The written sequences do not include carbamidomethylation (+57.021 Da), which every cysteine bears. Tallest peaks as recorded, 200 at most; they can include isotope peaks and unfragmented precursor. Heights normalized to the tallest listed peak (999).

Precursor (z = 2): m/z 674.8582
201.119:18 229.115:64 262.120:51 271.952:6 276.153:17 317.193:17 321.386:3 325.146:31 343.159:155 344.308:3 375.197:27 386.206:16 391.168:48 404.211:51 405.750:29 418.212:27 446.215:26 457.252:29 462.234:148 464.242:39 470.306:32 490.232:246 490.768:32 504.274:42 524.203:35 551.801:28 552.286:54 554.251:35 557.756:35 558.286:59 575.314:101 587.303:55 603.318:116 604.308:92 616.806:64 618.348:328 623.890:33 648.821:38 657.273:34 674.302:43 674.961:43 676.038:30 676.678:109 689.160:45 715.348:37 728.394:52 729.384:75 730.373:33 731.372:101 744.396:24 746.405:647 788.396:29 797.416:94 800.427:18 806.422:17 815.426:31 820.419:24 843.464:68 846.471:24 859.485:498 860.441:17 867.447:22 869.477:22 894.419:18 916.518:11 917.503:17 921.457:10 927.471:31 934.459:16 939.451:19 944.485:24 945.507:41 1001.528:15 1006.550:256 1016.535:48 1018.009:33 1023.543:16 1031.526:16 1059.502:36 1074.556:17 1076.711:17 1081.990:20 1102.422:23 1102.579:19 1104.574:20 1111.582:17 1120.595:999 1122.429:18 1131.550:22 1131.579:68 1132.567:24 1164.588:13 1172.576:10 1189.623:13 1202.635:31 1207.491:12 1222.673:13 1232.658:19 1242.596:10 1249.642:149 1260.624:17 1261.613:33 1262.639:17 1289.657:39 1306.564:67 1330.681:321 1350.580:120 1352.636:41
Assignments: 1120.595 y8, 746.405 y5, 859.485 y6, 618.348 y4, 1006.550 y7, 490.232 b4, 343.159 b3, 1249.642 y9, 462.234 a4, 603.318 b5, 575.314 a5, 731.372 b6, 729.384 y5-NH3, 616.806 y9-NH3 2+, 229.115 b2, 552.286 y8-NH3 2+, 728.394 y5-H2O, 262.120 int NF, 404.211 y3, 945.507 b7, 464.242 b7-H2O 2+, 325.146 b3-H2O, 551.801 y8-H2O 2+, 1102.579 y8-H2O, 276.153 y2, 917.503 a7, 386.206 y3-H2O
Suggested sequence: VENFIQK(+86.04)QEK
Chance of being right: 0.90
Mods: hydroxyisobutyrylation on K7
Formula: C60H97N15O20
Monoisotopic mass: 1347.7034 Da
Error: -1.2 ppm
Matched intensity: 61%
Source protein: Phosphatidylinositol transfer protein beta isoform (Pitpnb, P53811)
Stretches of unproven order: E9-K10

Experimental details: Sample organism: Mus musculus. Experimental condition: material: kidney. The proteins had been digested by trypsin. The instrument used was timsTOF Pro. Where isotope peaks gave a fragment's charge, it was converted to its singly charged m/z.